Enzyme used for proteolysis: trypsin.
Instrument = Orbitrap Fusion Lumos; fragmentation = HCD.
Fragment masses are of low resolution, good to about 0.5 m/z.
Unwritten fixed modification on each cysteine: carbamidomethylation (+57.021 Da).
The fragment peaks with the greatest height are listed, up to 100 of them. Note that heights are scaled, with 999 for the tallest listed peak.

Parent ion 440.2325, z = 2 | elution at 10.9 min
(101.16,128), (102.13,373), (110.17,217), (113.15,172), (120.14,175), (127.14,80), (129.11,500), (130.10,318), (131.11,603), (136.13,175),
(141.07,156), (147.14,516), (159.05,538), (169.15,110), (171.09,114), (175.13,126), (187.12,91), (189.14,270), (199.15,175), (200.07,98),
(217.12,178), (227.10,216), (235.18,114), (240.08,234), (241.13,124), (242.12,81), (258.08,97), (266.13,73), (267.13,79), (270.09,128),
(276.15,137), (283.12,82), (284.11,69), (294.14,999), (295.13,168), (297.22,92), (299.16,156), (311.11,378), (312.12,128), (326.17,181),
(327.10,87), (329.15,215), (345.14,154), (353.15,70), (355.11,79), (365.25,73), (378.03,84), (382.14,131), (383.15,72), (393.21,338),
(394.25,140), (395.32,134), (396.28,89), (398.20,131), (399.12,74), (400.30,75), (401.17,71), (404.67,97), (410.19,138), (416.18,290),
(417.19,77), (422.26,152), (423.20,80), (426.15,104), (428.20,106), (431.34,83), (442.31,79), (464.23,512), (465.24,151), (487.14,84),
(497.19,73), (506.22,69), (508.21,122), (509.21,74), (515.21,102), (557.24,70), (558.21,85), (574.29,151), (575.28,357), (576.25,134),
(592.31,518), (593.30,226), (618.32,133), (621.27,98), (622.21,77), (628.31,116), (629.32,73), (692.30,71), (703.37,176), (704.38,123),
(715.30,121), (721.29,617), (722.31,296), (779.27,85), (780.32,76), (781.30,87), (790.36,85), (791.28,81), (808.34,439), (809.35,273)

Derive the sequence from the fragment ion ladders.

Precursor record: m/z 440.2325 | charge 2+ | neutral mass 878.450 Da.

y ladder (C-terminus first), start = water + proton (19.018):
y1 147.14: +128.12 = K/Q
y2 294.14: +147.00 = F
y3 393.21: +99.07 = V
y4 464.23: +71.02 = A
y5 592.31: +128.08 = K/Q
y6 721.29: +128.98 = E
y7 808.34: +87.05 = S
Remainder from the last y ion to MH+: 71.12 = A

Reading from the N-terminal end, the b series starts at a proton (1.007):
b2 159.05: +158.04 = a gap that may be A + S, or G + T (this step gives no order)
b4 416.18: +257.13 = a gap that may be A + W, or C(+57.02) + P, or E + K/Q, or R + T (this step gives no order)
b5 487.14: +70.96 = A
The whole peptide (MH+ - H2O) lies 374.31 above the last b ion, matching an open gap

Spectrum assigned to ASEQAVFK (calc. 878.450 Da). The steps do not tell K from Q, so the letters chosen there are not shown by the ladders.

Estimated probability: 99%
Labelled peaks: y_1 at 147.14; y_2 at 294.14; y_3 at 393.21; y_4 at 464.23; y_5 at 592.31; y_6 at 721.29; y_7 at 808.34; b_2 at 159.05; b_4 at 416.18; b_5 at 487.14; y_1-H2O at 129.11; y_2-H2O at 276.15; y_6-H2O at 703.37; y_7-H2O at 790.36; b_2-H2O at 141.07; b_3-H2O at 270.09; b_7-H2O at 715.30; a_2 at 131.11; precursor-H2O++ at 431.34; imm. F at 120.14; b_4 13C at 417.19; y_4 13C at 465.24; y_5 13C at 593.30; y_6 13C at 722.31; y_7 13C at 809.35